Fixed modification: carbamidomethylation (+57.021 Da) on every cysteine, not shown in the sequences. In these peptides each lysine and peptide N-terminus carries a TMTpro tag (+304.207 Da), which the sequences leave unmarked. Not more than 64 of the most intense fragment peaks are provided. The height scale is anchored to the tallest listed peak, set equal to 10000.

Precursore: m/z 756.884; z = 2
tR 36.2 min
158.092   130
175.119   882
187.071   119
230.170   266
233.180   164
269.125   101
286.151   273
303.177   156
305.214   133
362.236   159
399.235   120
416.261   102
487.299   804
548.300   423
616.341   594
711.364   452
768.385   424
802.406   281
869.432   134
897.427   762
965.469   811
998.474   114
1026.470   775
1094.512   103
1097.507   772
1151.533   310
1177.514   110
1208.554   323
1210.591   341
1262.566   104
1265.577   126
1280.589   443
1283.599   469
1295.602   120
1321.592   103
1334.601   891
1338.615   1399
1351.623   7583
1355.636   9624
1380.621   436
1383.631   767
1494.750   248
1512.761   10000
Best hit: GGEYGEEALQR
ID confidence: confident, 99%
Calculated monoisotopic mass: 1511.7541 Da
Backbone bonds with an ion: 10 of 10
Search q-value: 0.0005
Peptide ends: one end was not made by the enzyme
Peak identities: 175.119 y(1) | 303.177 y(2) | 416.261 y(3) | 487.299 y(4) | 616.341 y(5) | 802.406 y(7) | 965.469 y(8) | 1094.512 y(9) | 1151.533 y(10) | 362.236 b(1) | 548.300 b(3) | 711.364 b(4) | 768.385 b(5) | 897.427 b(6) | 1026.470 b(7) | 1097.507 b(8) | 1210.591 b(9) | 158.092 y(1)-17 | 286.151 y(2)-17 | 399.235 y(3)-17 | 869.432 a(6) | 998.474 a(7) | 1512.761 precursor | 305.214 whole tag

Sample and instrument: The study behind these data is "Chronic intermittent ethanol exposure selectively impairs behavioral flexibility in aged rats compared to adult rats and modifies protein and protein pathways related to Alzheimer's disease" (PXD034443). The sample derives from Rattus norvegicus. Cleaved with trypsin. Measured on Q Exactive HF.